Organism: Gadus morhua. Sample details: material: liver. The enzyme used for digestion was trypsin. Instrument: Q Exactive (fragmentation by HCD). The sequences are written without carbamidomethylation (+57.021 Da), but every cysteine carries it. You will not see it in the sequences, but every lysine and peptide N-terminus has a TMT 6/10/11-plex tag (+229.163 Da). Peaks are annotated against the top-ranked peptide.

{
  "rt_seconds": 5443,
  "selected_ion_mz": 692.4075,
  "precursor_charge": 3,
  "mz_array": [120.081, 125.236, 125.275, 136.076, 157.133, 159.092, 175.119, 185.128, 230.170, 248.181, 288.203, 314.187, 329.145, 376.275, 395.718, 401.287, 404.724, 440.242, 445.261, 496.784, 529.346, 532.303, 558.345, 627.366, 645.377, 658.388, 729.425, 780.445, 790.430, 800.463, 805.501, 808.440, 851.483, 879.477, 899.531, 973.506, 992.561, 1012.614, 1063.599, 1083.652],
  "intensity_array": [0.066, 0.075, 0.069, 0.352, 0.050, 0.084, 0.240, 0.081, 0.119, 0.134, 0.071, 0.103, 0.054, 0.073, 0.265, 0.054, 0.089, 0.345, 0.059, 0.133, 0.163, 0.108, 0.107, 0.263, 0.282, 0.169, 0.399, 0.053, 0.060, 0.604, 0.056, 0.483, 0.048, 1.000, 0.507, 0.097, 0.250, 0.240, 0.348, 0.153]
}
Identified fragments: y1 (175.119), y2 (288.203), y3 (401.287), y4 (529.346), y5 (658.388), y6 (729.425), y7 (800.463), y8 (899.531), y9 (1012.614), y10 (1083.652), b2 (445.261), b3 (558.345), b4 (645.377), b5 (808.440), b6 (879.477), b7 (992.561), b8 (1063.599), b4-H2O (627.366), b5-H2O (790.430), a5 (780.445), a6 (851.483), AL-CO internal (157.133), AL internal (185.128), AEQ internal (329.145), Imm-Y (136.076), tag ion (230.170)
Hits: {"TNLSYALAIVAAEQILR": "99%"}
PTMs: only the fixed ones | Formula: C91[13C]4H160N23[15N]O27 | Calculated monoisotopic mass: 2074.1989 Da | Intensity explained: 79% | Cleavages seen: 15 of 16 | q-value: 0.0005 | From protein: Ubiquinone biosynthesis O-methyltransferase, mitochondrial (COQ3, A0A8C5F5E6) | Location: 249-265 | Observed mass: 2074.201 Da | Residues whose order the peaks leave open: T1-N2